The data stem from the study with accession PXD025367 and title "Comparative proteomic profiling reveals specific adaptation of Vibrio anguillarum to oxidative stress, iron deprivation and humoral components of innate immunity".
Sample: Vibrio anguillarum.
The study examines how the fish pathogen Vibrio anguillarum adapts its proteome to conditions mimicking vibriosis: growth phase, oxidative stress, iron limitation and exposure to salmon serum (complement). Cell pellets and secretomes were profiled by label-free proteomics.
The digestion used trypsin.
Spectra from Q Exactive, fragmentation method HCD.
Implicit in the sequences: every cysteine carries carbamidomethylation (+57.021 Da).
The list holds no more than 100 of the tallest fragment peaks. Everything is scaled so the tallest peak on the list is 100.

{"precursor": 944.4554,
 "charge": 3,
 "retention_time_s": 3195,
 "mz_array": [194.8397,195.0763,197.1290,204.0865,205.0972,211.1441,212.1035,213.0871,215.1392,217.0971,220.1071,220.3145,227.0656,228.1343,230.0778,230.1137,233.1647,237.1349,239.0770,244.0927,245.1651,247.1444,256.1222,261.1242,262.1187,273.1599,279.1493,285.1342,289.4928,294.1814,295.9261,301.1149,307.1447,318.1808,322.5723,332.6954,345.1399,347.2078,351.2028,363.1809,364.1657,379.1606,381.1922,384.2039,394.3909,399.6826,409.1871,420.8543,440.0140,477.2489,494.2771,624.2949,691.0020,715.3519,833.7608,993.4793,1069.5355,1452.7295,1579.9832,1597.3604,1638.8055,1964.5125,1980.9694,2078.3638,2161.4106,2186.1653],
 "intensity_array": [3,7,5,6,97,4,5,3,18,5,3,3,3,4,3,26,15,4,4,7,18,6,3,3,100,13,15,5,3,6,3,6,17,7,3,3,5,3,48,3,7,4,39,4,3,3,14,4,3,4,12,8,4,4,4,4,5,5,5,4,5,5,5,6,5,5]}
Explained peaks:
294.1814	y2
351.2028	y3
624.2949	y6
1069.5355	y10
1452.7295	y13
205.0972	b2
262.1187	b3
409.1871	b4
381.1922	a4
197.1290	internal LT-H2O
212.1035	internal TQ-H2O
215.1392	internal LT
230.0778	internal DN
230.1137	internal TQ
237.1349	internal VH
244.0927	internal QD
247.1444	internal VF
285.1342	internal HF
301.1149	internal GGAD
318.1808	internal GFL
345.1399	internal TQD
384.2039	internal FVH
Hits: {"GFGFLTQDNGGADVFVHFNAIASDGFK": 0.90}
Formula: C130H183N33O39 | Calculated monoisotopic mass: 2830.3351 Da | Bonds covered: 8 of 26 | From protein: Cold-shock protein (DYL72_06175, A0A191W6U2) | Species: Vibrio anguillarum | Measured neutral mass: 2830.344 Da | Order not fixed by the main ion series: G1-F2, L5-V14, F15-H17, F18-I21, A22-D24, F26-K27